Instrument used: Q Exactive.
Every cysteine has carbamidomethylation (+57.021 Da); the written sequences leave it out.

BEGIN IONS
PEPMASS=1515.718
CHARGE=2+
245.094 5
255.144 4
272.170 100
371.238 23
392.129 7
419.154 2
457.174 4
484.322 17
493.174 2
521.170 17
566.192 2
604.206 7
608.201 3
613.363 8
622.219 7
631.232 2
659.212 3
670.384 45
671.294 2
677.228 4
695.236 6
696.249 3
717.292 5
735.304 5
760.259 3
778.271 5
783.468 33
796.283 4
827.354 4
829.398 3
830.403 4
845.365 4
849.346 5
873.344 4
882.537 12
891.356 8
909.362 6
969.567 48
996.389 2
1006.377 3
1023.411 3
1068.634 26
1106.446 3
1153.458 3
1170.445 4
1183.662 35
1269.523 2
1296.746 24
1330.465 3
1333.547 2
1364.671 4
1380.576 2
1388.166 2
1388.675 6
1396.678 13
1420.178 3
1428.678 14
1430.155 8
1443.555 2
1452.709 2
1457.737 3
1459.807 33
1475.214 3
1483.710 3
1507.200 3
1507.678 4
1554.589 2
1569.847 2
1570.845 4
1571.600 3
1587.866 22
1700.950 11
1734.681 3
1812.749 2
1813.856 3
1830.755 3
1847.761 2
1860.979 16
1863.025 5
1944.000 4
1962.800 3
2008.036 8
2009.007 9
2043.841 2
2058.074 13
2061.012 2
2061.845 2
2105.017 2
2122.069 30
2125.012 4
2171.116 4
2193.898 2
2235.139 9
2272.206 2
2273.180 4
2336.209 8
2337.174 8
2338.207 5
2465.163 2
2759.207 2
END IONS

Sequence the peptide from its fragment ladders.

The precursor has m/z 1515.718 and charge 2+, which gives a neutral mass of 3029.421 Da.

y ions in order from the C-terminus, measured from water plus a proton (19.018):
y2 272.170: +253.152 = a gap (could be P + R, in either order)
y3 371.238: +99.068 = V
y4 484.322: +113.084 = L/I
y5 613.363: +129.041 = E
y6 670.384: +57.021 = G
y7 783.468: +113.084 = L/I
y8 882.537: +99.069 = V
y9 969.567: +87.030 = S
y10 1068.634: +99.067 = V
y11 1183.662: +115.028 = D
y12 1296.746: +113.084 = L/I
y13 1459.807: +163.061 = Y
y14 1587.866: +128.059 = Q
y15 1700.950: +113.084 = L/I
y16 1860.979: +160.029 = C(+57.02)
y18 2122.069: +261.090 = a gap (could be C(+57.02) + T, or M(+15.99) + N, in either order)
y19 2235.139: +113.070 = L/I
MH+ - last y ion: 795.29 = an unresolved gap

In the b series, reading runs from the N-terminus and begins at a proton (1.007):
b? 419.154: +418.147 = an unresolved gap
b? 566.192: +147.038 = M(+15.99)
b? 695.236: +129.044 = E
b? 796.283: +101.047 = T
b? 909.362: +113.079 = L/I
b? 1023.411: +114.049 = N
b? 1170.445: +147.034 = M(+15.99)
b? 1330.465: +160.020 = C(+57.02)
b? 1443.555: +113.090 = L/I
b? 1571.600: +128.045 = Q
b? 1734.681: +163.081 = Y
b? 1847.761: +113.080 = L/I
b? 1962.800: +115.039 = D

So far the sequence reads [418.147]M(ox)ETLNM(ox)CLQYLDVSVLGELV[253.152], with masses in place of the unread parts. Mass does not tell L from I, so L stands for either.

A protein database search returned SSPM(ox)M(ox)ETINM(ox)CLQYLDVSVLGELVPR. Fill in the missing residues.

418.147 Da is SSPM(ox), whose residues add up to 418.152.
253.152 Da is PR, whose residues add up to 253.154.
Its calculated mass is 3029.422 Da, and the precursor gives 3029.421.

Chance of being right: 0.99
Annotated peaks: 245.094 [int PM(ox)] | 255.144 [y2-17] | 272.170 [y2] | 371.238 [y3] | 392.129 [int PM(ox)M(ox)] | 419.154 [b4] | 484.322 [y4] | 521.170 [int PM(ox)M(ox)E] | 566.192 [b5] | 613.363 [y5] | 622.219 [int PM(ox)M(ox)ET] | 631.232 [b6-64] | 670.384 [y6] | 677.228 [b6-18] | 695.236 [b6] | 696.249 [b6 M+1] | 735.304 [int PM(ox)M(ox)ETI] | 778.271 [b7-18] | 783.468 [y7] | 796.283 [b7] | 845.365 [b8-64] | 882.537 [y8] | 891.356 [b8-18] | 909.362 [b8] | 969.567 [y9] | 1006.377 [b9-17] | 1023.411 [b9] | 1068.634 [y10] | 1106.446 [b10-64] | 1170.445 [b10] | 1183.662 [y11] | 1296.746 [y12] | 1330.465 [b11] | 1396.678 [y24-64^2] | 1420.178 [y24-17^2] | 1428.678 [y24^2] | 1443.555 [b12] | 1459.807 [y13] | 1483.710 [parent-64^2] | 1507.200 [parent-17^2] | 1507.678 [parent-17^2 M+1] | 1554.589 [b13-17] | 1569.847 [y14-18] | 1570.845 [y14-17] | 1571.600 [b13] | 1587.866 [y14] | 1700.950 [y15] | 1734.681 [b14] | 1847.761 [b15] | 1860.979 [y16] | 1944.000 [y17-64] | 1962.800 [b16] | 2043.841 [b17-18] | 2058.074 [y18-64] | 2061.845 [b17] | 2105.017 [y18-17] | 2122.069 [y18] | 2171.116 [y19-64] | 2235.139 [y19] | 2272.206 [y20-64] | 2273.180 [y20-64 M+1]